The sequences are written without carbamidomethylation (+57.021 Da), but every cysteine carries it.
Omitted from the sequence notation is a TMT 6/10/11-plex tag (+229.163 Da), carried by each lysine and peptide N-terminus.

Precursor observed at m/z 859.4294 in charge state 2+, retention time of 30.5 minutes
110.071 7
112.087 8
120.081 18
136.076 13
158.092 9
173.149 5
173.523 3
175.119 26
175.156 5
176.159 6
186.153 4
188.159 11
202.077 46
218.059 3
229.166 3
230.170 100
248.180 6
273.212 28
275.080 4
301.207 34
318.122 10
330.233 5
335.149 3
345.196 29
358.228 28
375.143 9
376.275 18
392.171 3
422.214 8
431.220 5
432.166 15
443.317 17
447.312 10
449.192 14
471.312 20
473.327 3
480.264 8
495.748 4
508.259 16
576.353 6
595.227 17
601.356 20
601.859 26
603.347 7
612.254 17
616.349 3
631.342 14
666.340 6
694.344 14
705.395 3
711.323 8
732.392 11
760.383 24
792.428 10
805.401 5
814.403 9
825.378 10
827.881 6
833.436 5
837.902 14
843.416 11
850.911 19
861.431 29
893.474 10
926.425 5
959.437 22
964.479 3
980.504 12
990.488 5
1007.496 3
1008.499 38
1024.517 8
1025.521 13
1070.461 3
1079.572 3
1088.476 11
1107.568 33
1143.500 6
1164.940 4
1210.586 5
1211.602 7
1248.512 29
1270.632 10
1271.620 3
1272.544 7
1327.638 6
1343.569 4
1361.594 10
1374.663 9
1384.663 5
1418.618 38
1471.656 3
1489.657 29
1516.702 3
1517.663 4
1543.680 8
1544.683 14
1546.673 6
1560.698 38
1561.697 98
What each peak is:
- y1 +K, 376.275
- y2 +A, 447.312
- y3 +E, 576.353
- y4 +E, 705.395
- y5 +S, 792.428
- y6 +T, 893.474
- y7 +M, 1024.517
- y8 +W, 1210.586
- b1 +D, 345.196
- b2 +Y, 508.259
- b3 +W, 694.344
- b4 +M, 825.378
- b5 +T, 926.425
- y7-NH3, 1007.496
- a2, 480.264
- a3, 666.340
- precursor-NH3^2, 850.911
- imm. Y, 136.076
- cleaved tag, 230.170
Peptide matches:
  DYWMTSEEAK: probable
Theoretical neutral mass: 1716.8435 Da
Explained intensity: 21%
Bonds covered: 9 of 9
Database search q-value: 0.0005
Measured neutral mass: 1716.844 Da

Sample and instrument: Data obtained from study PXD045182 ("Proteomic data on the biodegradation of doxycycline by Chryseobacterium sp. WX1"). Material from Chryseobacterium sp. P567 was analysed. Sample details: strain: WX1; material: cells; time: 24 h; medium: doxycycline degradation medium. Cleavage enzyme: trypsin. The measurements used Orbitrap Exploris 480 as the mass spectrometer and HCD for fragmentation.